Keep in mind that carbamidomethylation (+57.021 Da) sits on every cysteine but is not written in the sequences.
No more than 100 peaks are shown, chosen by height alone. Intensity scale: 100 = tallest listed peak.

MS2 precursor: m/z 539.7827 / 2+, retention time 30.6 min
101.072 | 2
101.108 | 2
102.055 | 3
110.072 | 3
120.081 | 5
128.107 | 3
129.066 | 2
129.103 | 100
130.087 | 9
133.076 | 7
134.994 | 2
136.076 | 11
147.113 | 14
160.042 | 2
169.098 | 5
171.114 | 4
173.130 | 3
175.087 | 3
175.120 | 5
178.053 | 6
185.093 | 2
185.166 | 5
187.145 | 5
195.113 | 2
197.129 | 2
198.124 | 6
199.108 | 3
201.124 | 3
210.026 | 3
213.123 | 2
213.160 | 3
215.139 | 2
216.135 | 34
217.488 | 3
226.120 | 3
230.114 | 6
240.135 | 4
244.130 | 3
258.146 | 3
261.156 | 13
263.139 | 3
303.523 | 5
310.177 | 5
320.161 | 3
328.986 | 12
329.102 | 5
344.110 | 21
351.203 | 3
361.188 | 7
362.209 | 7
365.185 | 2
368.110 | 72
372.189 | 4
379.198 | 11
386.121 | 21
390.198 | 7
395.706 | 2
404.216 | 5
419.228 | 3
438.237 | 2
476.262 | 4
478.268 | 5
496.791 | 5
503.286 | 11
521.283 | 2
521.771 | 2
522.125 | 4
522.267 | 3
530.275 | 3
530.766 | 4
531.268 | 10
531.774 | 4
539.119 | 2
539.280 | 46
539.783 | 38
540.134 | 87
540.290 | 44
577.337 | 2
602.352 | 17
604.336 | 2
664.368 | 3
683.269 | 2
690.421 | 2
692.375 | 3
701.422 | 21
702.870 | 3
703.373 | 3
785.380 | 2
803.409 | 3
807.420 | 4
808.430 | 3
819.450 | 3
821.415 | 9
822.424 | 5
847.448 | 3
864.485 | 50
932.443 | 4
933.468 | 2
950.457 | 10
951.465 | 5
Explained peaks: 101.108 a1, 102.055 imm(E), 120.081 imm(F), 129.103 y1-18, 130.087 y1-17, 147.113 y1, 240.135 b2-18, 258.146 b2, 351.203 y3, 531.268 prec-17^2, 531.774 prec-17^2 iso1, 539.783 prec^2, 692.375 y7, 785.380 b8, 803.409 y8-18, 821.415 y8, 822.424 y8 iso1, 932.443 b9, 950.457 y9, 951.465 y9 iso1
Best hit: KEEGGNLGFK
Probability correct: 0.90
Modifications: none
Elemental formula: C47H75N13O16
Calculated monoisotopic mass: 1077.5455 Da
Precursor error: +5.0 ppm
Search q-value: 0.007
From protein: Glutamine synthetase (DFP98_118134, A0A3D9IXF6)
Precursor neutral mass: 1077.551 Da
Order not fixed by the main ion series: G4-L7

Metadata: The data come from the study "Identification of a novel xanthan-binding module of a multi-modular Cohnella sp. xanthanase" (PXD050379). Source organism: Cohnella sp. The sample: strain: 56 VKM B-36720; genome: JAZDQE000000000; material: culture supernatant (secretome); extract: in-gel tryptic digest. Proteolysis was carried out with trypsin. Instrument: Q Exactive HF; fragmentation: HCD.